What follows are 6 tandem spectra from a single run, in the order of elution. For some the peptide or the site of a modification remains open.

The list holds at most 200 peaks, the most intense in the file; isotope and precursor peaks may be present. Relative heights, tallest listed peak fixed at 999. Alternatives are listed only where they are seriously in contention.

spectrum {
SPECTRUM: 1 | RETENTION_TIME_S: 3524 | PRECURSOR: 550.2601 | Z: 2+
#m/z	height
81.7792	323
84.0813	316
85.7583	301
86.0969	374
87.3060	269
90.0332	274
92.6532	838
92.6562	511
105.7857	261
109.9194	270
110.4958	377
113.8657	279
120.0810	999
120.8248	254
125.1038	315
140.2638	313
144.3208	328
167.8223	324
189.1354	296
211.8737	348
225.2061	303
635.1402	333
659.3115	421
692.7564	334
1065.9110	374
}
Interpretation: VFAEDPM[Oxidation]FK (weak, 60%)
Fragment annotation: {"659.3115": "b6", "84.0813": "Imm-K-NH3", "120.0810": "Imm-F"}

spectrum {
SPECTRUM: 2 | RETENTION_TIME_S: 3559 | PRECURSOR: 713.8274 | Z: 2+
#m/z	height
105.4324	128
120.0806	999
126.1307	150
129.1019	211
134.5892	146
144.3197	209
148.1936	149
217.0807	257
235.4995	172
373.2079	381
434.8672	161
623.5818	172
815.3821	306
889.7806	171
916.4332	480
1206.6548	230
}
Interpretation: TDFFTGGEAGAPEK (strong, 90%)
Fragment annotation: {"373.2079": "y3", "815.3821": "y9", "916.4332": "y10", "217.0807": "b2", "129.1019": "y1-H2O", "120.0806": "Imm-F"}

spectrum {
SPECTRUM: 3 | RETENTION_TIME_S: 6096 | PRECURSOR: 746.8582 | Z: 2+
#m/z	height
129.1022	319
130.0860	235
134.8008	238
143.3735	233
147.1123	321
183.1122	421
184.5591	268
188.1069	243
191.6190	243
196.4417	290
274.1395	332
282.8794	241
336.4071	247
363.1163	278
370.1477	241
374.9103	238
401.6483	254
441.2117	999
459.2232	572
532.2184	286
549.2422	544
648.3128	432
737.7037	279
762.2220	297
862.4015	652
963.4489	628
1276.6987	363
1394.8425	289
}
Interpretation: [Gln->pyro-Glu]-QFVTATDVVC[Carbamidomethyl]GNAK (strong, 90%)
Fragment annotation: {"147.1123": "y1", "549.2422": "y5", "648.3128": "y6", "862.4015": "y8", "963.4489": "y9", "459.2232": "b4", "129.1022": "y1-H2O", "130.0860": "y1-NH3", "532.2184": "y5-NH3", "441.2117": "b4-H2O", "274.1395": "int(TAT)"}

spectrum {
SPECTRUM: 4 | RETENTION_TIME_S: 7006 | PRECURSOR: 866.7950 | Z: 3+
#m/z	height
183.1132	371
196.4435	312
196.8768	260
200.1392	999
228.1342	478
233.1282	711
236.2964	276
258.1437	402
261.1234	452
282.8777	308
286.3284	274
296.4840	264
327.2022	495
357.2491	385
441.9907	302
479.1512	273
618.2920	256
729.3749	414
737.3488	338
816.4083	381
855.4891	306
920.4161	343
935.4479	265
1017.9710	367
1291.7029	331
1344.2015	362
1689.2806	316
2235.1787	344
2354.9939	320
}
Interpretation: NLVQNNC[Carbamidomethyl]LTRPIVFLSPDIEQK (weak, 60%)
Fragment annotation: {"729.3749": "y6", "816.4083": "y7", "228.1342": "b2", "327.2022": "b3", "258.1437": "y2-NH3", "200.1392": "a2"}

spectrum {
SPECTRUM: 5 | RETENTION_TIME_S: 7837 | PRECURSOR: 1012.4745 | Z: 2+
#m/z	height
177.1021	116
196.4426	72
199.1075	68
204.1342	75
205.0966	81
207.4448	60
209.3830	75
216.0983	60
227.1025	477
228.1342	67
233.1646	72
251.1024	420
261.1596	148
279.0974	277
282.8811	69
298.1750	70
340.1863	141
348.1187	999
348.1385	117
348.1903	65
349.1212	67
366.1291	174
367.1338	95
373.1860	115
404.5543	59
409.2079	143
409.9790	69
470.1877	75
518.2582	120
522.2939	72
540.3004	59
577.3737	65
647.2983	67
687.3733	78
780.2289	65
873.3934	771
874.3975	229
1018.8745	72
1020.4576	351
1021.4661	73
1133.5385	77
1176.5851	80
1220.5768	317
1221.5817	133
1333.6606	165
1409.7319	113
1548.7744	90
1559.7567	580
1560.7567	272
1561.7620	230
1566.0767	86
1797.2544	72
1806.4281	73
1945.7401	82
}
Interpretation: DYSVPEISLFPEENAEGK (very strong, 99%)
Fragment annotation: {"204.1342": "y2", "518.2582": "y5", "647.2983": "y6", "873.3934": "y8", "1020.4576": "y9", "1133.5385": "y10", "1220.5768": "y11", "1333.6606": "y12", "1559.7567": "y14", "279.0974": "b2", "366.1291": "b3", "348.1187": "b3-H2O", "251.1024": "a2", "199.1075": "int(PE-CO)", "227.1025": "int(PE)", "233.1646": "int(LF-CO)", "261.1596": "int(LF)", "340.1863": "int(PEI)", "348.1903": "int(SLF)", "470.1877": "int(PEEN)", "540.3004": "int(PEISL)", "687.3733": "int(PEISLF)", "349.1212": "b3-H2O M+1", "367.1338": "b3 M+1", "874.3975": "y8 M+1", "1021.4661": "y9 M+1", "1221.5817": "y11 M+1", "1560.7567": "y14 M+1", "1561.7620": "y14 M+2"}

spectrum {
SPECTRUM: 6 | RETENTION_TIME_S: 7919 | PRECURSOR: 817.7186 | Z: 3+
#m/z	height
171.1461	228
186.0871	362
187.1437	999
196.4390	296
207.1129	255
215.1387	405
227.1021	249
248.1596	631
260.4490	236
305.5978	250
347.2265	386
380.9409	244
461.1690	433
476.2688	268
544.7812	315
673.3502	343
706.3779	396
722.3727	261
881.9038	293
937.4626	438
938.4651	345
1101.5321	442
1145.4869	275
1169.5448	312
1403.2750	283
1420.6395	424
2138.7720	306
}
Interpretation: TLQGSVSPMTDSFYNTVM[Oxidation]EVTK (strong, 90%)
Fragment annotation: {"248.1596": "y2", "347.2265": "y3", "476.2688": "y4", "722.3727": "y6", "937.4626": "y8", "215.1387": "b2", "673.3502": "b7", "187.1437": "a2", "938.4651": "y8 M+1"}

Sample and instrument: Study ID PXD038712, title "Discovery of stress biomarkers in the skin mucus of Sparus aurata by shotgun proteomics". Sample from Sparus aurata. Sample conditions: material: skin mucus; treatment: hypoxia. Protease: trypsin. The peptides were measured on Q Exactive.